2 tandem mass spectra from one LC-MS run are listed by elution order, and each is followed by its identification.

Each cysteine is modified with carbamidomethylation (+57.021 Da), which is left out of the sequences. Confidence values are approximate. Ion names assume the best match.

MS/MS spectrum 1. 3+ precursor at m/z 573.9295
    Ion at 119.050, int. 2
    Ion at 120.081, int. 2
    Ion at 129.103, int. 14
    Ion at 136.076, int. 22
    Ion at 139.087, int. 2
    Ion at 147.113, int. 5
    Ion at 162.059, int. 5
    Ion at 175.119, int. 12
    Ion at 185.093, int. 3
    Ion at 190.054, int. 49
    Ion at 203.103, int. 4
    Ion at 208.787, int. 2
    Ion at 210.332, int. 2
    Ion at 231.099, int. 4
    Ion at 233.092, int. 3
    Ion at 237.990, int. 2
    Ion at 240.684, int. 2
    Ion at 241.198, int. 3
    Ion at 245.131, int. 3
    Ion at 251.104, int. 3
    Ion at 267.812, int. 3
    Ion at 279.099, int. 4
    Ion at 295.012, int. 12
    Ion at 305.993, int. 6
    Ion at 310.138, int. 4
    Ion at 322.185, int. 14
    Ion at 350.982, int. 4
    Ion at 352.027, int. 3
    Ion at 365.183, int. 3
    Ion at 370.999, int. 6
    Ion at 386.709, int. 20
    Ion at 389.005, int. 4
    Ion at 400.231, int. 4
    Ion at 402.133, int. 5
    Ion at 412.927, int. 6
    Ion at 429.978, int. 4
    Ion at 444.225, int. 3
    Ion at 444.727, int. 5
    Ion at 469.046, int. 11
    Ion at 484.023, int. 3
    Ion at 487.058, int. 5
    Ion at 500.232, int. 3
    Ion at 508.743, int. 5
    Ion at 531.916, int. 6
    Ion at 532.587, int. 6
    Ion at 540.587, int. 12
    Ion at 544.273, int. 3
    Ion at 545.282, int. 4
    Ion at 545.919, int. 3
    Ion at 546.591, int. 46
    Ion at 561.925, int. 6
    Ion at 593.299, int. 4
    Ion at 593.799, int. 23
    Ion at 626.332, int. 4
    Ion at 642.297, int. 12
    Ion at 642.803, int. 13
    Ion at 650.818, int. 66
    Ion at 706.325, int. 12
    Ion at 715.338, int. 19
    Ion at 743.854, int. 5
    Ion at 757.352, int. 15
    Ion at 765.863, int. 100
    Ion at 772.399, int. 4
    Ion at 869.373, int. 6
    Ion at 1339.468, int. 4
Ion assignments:
m/z 175.12: y1
m/z 400.23: y3
m/z 322.19: y5^2
m/z 386.71: y6^2
m/z 444.23: y7^2
m/z 508.74: y8^2
m/z 593.80: y10^2
m/z 650.82: y11^2
m/z 715.34: y12^2
m/z 765.86: y13^2
m/z 190.05: b1
m/z 626.33: y5-17
m/z 500.23: y8-17^2
m/z 642.30: y11-17^2
m/z 706.33: y12-18^2
m/z 757.35: y13-17^2
m/z 402.13: b3-18
m/z 162.06: a1
m/z 203.10: internal TE-28
m/z 231.10: internal TE
m/z 642.80: y11-17^2 iso1
Sequence: (ac)-M(ox)TENGLEDESRPQR
Confidence: high, 99%
Chemical formula: C67H110N22O29S | Share of listed intensity explained: 60% | Taxon: Homo sapiens | Precursor neutral mass: 1718.767 Da

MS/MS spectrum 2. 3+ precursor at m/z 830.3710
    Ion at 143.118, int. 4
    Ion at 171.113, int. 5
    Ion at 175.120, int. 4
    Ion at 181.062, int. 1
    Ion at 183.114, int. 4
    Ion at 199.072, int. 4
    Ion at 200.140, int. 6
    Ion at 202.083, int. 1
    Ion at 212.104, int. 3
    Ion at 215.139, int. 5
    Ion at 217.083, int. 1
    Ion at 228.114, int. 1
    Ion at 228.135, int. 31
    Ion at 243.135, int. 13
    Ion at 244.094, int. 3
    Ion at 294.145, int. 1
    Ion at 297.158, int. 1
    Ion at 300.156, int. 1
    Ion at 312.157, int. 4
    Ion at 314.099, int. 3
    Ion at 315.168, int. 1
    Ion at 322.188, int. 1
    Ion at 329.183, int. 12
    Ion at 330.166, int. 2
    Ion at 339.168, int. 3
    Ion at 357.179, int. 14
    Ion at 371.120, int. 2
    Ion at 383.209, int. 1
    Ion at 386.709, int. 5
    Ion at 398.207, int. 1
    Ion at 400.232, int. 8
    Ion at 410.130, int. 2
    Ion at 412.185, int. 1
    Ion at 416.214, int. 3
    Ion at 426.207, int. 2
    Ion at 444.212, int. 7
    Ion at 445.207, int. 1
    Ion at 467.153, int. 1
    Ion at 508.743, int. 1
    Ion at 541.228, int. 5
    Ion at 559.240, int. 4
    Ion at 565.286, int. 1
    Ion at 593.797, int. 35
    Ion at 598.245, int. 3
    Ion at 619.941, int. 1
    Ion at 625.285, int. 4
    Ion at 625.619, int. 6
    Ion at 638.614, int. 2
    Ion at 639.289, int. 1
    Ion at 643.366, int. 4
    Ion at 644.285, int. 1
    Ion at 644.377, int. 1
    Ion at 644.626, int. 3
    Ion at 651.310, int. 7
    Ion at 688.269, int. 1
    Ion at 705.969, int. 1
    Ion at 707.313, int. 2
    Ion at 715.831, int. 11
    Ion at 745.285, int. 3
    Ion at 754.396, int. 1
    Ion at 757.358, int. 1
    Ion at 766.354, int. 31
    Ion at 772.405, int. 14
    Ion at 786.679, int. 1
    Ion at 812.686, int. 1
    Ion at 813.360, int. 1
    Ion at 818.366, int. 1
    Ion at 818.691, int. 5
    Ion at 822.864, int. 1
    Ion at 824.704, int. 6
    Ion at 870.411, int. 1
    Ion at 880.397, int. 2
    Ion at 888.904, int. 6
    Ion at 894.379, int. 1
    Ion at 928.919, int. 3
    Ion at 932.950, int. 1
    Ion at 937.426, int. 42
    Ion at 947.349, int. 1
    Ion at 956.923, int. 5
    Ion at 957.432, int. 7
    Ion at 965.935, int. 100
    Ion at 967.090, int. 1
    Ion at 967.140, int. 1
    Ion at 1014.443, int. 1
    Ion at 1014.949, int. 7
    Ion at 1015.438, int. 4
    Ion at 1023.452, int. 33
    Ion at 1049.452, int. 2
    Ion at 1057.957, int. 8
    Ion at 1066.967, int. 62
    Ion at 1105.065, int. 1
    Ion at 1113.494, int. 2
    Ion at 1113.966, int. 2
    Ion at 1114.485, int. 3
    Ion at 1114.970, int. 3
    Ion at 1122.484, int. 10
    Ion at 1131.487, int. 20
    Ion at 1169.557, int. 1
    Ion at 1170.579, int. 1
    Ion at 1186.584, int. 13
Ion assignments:
m/z 175.12: y1
m/z 400.23: y3
m/z 643.37: y5
m/z 322.19: y5^2
m/z 772.41: y6
m/z 386.71: y6^2
m/z 508.74: y8^2
m/z 565.29: y9^2
m/z 1186.58: y10
m/z 593.80: y10^2
m/z 651.31: y11^2
m/z 715.83: y12^2
m/z 766.35: y13^2
m/z 888.90: y15^2
m/z 937.43: y16^2
m/z 965.94: y17^2
m/z 1023.45: y18^2
m/z 1066.97: y19^2
m/z 1131.49: y20^2
m/z 228.14: b3
m/z 357.18: b4
m/z 444.21: b5
m/z 559.24: b6
m/z 383.21: y3-17
m/z 754.40: y6-18
m/z 870.41: y7-17
m/z 1169.56: y10-17
m/z 707.31: y12-17^2
m/z 757.36: y13-18^2
m/z 822.86: y14-18^2
m/z 928.92: y16-17^2
m/z 956.92: y17-18^2
m/z 1014.44: y18-18^2
m/z 1057.96: y19-18^2
m/z 1122.48: y20-18^2
m/z 339.17: b4-18
m/z 541.23: b6-18
m/z 598.25: b7-18
m/z 200.14: a3
m/z 329.18: a4
m/z 416.21: a5
m/z 143.12: internal GL-28
m/z 171.11: internal GL
m/z 199.07: internal ES-18
m/z 212.10: internal PN
m/z 215.14: internal LE-28
m/z 217.08: internal ES
m/z 243.14: internal LE
m/z 300.16: internal GLE
m/z 312.16: internal LES-18
m/z 330.17: internal LES
m/z 957.43: y17-18^2 iso1
Sequence: GGLESDGPNMTEN(deam)GLEDESRPQR
Confidence: high, 99%
Chemical formula: C98H157N31O43S | Share of listed intensity explained: 85% | Taxon: Homo sapiens | Precursor neutral mass: 2488.091 Da

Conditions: The sample was prepared from Homo sapiens. Acquired with HCD fragmentation.